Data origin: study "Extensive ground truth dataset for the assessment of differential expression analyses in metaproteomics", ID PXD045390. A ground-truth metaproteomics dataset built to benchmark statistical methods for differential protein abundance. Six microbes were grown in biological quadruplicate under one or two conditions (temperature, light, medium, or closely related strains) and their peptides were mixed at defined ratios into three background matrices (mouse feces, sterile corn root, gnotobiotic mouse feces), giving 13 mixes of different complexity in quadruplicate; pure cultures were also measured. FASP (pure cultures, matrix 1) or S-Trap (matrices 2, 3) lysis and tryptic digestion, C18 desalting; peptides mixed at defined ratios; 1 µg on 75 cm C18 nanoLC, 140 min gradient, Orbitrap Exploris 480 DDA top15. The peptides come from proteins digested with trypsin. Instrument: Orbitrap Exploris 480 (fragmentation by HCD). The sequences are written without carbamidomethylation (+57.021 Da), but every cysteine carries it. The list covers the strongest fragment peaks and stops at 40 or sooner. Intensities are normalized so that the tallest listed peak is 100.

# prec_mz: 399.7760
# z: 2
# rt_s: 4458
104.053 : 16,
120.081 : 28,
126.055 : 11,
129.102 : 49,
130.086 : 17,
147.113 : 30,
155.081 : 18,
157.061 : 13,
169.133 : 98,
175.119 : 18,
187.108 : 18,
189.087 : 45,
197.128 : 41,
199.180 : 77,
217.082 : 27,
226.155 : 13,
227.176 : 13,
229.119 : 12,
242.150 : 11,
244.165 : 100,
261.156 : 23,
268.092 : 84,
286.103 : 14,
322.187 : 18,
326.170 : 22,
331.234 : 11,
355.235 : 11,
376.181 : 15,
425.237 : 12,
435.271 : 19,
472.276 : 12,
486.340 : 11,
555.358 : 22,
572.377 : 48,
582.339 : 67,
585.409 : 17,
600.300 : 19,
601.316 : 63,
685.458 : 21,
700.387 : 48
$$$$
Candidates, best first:
1. LIQLLAK | 50%
2. ILQILAK | 50%
These differ only by I and L, which have the same mass.
Ion assignments, taking the likeliest candidate:
mz,ion
129.10,y1-H2O
130.09,y1-NH3
147.11,y1
199.18,a2
227.18,b2
331.23,y3
355.24,b3
572.38,y5
685.46,y6